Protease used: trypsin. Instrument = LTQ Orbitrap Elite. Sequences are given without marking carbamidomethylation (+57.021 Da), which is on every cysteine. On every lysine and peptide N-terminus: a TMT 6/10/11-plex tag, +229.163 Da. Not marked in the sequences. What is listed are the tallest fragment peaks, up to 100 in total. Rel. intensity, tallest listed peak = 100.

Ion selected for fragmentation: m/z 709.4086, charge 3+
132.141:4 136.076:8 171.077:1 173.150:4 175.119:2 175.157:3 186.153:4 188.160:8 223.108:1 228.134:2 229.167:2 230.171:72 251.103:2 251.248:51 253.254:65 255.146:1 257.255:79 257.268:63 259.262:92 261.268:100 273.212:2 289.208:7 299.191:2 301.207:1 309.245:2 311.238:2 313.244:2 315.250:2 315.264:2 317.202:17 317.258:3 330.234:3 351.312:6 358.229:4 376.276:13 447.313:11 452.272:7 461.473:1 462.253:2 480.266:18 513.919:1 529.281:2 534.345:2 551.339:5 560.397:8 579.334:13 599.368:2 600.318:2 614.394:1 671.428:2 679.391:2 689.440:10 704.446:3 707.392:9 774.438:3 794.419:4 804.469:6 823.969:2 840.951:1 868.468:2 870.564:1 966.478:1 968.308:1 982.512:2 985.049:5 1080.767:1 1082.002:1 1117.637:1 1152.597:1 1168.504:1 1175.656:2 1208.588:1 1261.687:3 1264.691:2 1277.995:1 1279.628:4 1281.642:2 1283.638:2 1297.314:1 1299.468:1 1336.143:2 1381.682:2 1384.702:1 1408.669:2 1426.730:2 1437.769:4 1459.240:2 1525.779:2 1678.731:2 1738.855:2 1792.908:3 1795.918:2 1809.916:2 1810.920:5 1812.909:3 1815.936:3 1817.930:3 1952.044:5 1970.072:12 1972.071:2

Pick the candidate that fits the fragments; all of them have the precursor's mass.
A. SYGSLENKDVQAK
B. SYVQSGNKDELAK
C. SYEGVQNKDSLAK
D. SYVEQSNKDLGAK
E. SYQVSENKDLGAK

Candidate B. Matching the b and y ions to the spectrum gives 5 for A, 13 for B, 6 for C, 7 for D and 7 for E.

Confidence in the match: 0.99
Fragment assignments: tag ion (230.171), b2 (480.266), b1 (317.202), b3 (579.334), y1 (376.276), y2 (447.313), y4 (689.440), b4 (707.392), Y immonium (136.076), y3 (560.397), a1 (289.208), a2 (452.272), y5 (804.469), a3 (551.339), b9 (1437.769), b5 (794.419), y10^2 (774.438), y11^2 (823.969), y4-H2O (671.428), b2-H2O (462.253)